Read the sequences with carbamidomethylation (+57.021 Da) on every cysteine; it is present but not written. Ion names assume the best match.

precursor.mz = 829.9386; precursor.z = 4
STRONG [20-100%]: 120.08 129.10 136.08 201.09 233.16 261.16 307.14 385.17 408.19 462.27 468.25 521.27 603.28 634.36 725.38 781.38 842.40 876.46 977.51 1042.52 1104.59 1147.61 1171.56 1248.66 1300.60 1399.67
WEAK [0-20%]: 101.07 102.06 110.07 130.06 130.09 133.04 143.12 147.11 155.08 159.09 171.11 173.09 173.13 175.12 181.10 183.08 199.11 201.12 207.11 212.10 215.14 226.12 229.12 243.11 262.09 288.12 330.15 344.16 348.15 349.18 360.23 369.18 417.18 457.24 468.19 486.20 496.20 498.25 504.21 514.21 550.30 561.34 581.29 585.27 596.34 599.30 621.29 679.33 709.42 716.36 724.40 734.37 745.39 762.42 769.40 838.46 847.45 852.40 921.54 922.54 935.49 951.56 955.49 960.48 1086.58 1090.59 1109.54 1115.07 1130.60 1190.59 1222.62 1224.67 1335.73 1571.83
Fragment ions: {"imm Q": 101.07, "a1": 102.06, "imm F": 120.08, "y1-H2O": 129.10, "y1-NH3": 130.09, "imm C(cam)": 133.04, "GI-CO internal": 143.12, "y1": 147.11, "GI internal": 171.11, "a2": 173.09, "PT-H2O internal": 181.10, "b2-H2O": 183.08, "PT internal": 199.11, "b2": 201.09, "DL-CO internal": 201.12, "LT internal": 215.14, "PQ internal": 226.12, "DL internal": 229.12, "NQ internal": 243.11, "TC internal": 262.09, "TAD internal": 288.12, "y2": 307.14, "b3-H2O": 330.15, "TNQ internal": 344.16, "b3": 348.15, "PTAD internal": 385.17, "y3": 408.19, "b4-H2O": 417.18, "ITNQ internal": 457.24, "EPQI internal": 468.25, "PTADL internal": 498.25, "b5-H2O": 504.21, "y4": 521.27, "PTADLT internal": 599.30, "b6-H2O": 603.28, "b6": 621.29, "y5": 634.36, "b7-H2O": 716.36, "b7": 734.37, "y6-NH3": 745.39, "y6": 762.42, "b8": 847.45, "y7": 876.46, "y8-NH3": 960.48, "y8": 977.51, "b10-H2O": 1086.58, "y9": 1090.59, "b10": 1104.59, "y10-NH3": 1130.60, "y10": 1147.61, "y11": 1248.66, "b14": 1571.83}
Peptide call: EAFSSVIIKEPQIEPTADLTGITNQLITCK
Match probability: 99%
PTMs: only the fixed ones
Elemental formula: C146H242N36O49S
Calculated monoisotopic mass: 3315.7272 Da
Error: -0.6 ppm
Cleavages seen: 18 of 29
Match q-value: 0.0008
Precursor neutral mass: 3315.725 Da

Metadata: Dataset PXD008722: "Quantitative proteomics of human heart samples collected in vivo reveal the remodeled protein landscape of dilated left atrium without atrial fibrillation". Sample organism: Homo sapiens. Experimental condition: material: right atrium biopsy; clinical group: mitral valve regurgitation; fraction: 4. Proteins were cut into peptides with trypsin. MS2 spectra: HCD, acquired on Q Exactive.